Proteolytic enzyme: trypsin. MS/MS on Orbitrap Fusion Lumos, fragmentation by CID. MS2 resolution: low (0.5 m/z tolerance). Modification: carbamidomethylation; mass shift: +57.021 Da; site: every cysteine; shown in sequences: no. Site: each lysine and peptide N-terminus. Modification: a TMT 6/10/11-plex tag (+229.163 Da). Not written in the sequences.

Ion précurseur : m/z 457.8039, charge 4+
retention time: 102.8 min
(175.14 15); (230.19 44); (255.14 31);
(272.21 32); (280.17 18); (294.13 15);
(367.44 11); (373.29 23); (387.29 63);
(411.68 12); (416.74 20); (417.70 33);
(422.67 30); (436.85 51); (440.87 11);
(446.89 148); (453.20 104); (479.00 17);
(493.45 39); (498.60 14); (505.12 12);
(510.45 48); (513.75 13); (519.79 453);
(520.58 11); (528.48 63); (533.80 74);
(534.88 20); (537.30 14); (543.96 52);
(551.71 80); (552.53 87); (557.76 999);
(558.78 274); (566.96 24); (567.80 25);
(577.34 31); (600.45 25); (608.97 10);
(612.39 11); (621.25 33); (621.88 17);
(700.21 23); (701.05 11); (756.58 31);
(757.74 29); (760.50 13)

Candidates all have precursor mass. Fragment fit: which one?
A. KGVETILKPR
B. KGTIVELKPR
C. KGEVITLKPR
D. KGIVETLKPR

Which one? C, KGEVITLKPR.

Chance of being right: 99%
What each peak is: 255.14 y(2)-NH3; 272.21 y(2); 387.29 b(3)(2+); 436.85 b(4)(2+); 453.20 p-H2O(4+); 493.45 b(5)(2+); 519.79 b(8)(3+); 528.48 y(7)(2+); 543.96 b(6)(2+); 552.53 b(9)(3+); 600.45 b(7)(2+)